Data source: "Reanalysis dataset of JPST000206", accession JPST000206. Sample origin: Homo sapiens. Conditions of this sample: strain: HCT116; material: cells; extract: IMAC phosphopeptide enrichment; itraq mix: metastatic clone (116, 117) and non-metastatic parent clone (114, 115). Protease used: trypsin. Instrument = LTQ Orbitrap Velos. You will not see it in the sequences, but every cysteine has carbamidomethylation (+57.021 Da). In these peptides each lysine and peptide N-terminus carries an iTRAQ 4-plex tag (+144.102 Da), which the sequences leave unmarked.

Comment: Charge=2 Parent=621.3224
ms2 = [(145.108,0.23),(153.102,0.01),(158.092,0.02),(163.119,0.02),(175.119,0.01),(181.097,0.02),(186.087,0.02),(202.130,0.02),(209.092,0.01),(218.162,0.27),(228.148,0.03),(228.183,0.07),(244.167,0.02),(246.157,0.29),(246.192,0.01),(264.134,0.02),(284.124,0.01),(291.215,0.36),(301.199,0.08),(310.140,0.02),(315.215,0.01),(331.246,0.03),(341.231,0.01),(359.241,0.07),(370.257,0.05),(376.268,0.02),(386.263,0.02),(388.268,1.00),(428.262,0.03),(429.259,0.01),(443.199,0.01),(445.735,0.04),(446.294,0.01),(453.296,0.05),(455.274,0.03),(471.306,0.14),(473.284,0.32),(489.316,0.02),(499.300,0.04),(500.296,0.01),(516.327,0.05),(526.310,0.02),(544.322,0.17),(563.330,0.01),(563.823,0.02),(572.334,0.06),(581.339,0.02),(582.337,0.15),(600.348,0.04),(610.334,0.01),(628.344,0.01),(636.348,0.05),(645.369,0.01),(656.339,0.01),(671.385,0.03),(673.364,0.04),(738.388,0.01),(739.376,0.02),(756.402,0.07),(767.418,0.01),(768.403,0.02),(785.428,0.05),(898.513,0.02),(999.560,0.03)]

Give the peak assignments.
y1+ +K: 291.215
y2+ +P: 388.268
b1+ +T: 246.157
b2+ +L: 359.241
b3+ +N: 473.284
b4+ +A: 544.322
b5+ +E: 673.364
y2-H2O+: 370.257
y3-H3PO4+: 471.306
y4-H3PO4+: 600.348
y5-H3PO4+: 671.385
y6-H3PO4+: 785.428
y7-H3PO4+: 898.513
b2-H2O+: 341.231
b3-H2O+: 455.274
b4-H2O+: 526.310
b5-NH3+: 656.339
b6-H3PO4+: 756.402
a1+: 218.162
a2+: 331.246
a4+: 516.327
a5+: 645.369
precursor-H3PO4++: 572.334
internal-NA-CO: 158.092
internal-NA: 186.087
whole tag: 145.108

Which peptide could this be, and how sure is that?
TLNAET(ph)PK
Assignment confidence: 0.99
Next best: nothing close

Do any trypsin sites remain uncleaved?
No missed cleavages.